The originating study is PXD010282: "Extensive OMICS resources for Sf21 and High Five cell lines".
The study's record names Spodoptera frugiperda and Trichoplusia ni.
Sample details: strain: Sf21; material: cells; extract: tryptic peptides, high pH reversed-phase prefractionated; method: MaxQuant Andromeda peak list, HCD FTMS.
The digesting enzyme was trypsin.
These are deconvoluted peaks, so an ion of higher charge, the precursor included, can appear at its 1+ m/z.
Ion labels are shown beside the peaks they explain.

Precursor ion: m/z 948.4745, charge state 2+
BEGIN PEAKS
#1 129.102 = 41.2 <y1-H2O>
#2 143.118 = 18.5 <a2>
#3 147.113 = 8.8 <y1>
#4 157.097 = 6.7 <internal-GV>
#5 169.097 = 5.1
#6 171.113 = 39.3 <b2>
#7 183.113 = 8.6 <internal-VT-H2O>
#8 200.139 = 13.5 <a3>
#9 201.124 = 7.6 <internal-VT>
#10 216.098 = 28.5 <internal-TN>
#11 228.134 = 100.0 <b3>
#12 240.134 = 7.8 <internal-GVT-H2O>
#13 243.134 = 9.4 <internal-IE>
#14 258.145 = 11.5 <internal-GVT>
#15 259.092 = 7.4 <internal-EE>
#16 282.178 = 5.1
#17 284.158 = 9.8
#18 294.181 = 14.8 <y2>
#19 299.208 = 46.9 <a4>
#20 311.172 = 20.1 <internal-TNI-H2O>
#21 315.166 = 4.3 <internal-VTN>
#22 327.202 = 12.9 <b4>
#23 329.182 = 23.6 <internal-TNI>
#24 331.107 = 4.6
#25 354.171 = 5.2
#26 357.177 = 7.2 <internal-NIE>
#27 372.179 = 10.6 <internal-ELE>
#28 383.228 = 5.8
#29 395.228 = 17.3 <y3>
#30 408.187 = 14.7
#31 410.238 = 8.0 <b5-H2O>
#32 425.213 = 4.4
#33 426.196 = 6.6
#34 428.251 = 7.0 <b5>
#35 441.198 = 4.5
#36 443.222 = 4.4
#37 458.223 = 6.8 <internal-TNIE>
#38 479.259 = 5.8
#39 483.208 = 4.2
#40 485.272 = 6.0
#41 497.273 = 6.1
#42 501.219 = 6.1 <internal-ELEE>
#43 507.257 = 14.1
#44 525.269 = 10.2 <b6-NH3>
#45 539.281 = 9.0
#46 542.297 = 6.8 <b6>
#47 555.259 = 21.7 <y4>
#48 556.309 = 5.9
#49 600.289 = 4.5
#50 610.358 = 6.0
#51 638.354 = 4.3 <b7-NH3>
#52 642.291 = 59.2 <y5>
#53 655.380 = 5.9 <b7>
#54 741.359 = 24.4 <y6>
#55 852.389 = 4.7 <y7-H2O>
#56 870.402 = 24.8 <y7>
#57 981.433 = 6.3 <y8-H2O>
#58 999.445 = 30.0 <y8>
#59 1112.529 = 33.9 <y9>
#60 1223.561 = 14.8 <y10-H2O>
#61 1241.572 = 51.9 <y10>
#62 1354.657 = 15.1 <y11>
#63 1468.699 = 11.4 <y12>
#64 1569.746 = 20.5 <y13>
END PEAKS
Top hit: VAGVTNIELEEVSC[Carbamidomethyl]TFK
Match confidence: almost certain
Modified residues: carbamidomethylation on C14; Calculated monoisotopic mass: 1894.9346 Da; Matched intensity: 86%; Neutral mass: 1894.934 Da